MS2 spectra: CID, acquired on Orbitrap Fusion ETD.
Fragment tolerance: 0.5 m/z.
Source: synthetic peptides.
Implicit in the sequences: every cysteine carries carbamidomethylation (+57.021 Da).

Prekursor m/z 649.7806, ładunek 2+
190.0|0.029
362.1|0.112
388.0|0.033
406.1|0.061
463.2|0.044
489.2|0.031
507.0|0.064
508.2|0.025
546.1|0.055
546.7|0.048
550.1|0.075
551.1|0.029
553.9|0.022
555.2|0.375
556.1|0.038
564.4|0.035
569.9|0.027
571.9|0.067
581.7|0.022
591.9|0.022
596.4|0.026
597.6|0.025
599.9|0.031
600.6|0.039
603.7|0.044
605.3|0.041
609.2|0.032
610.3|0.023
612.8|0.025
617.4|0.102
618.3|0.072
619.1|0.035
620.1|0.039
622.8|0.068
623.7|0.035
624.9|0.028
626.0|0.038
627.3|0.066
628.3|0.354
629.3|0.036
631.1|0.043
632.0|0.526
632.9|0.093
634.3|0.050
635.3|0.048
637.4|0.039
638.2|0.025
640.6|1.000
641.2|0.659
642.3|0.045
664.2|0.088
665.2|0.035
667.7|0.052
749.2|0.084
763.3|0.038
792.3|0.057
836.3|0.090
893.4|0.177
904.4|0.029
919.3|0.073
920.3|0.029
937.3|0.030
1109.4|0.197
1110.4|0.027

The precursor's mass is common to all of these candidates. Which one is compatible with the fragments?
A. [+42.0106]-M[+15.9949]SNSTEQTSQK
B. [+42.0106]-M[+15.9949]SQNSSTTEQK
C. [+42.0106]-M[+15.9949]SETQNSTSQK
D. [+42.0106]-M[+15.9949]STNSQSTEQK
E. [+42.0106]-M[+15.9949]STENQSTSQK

Option: C; peptide: [+42.0106]-M[+15.9949]SETQNSTSQK. How many b and y ions does each candidate match? 7 for A, 3 for B, 15 for C, 4 for D and 11 for E.

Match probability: 99%
Interpreted peaks: 362.1 = y3; 463.2 = y4; 550.1 = y5; 664.2 = y6; 792.3 = y7; 893.4 = y8; 1109.4 = y10; 555.2 = y10++; 190.0 = b1; 406.1 = b3; 507.0 = b4; 749.2 = b6; 836.3 = b7; 937.3 = b8; 388.0 = b3-H2O; 489.2 = b4-H2O; 919.3 = b8-H2O; 640.6 = precursor-H2O++; 508.2 = b4 isotope; 551.1 = y5 isotope; 665.2 = y6 isotope; 1110.4 = y10 isotope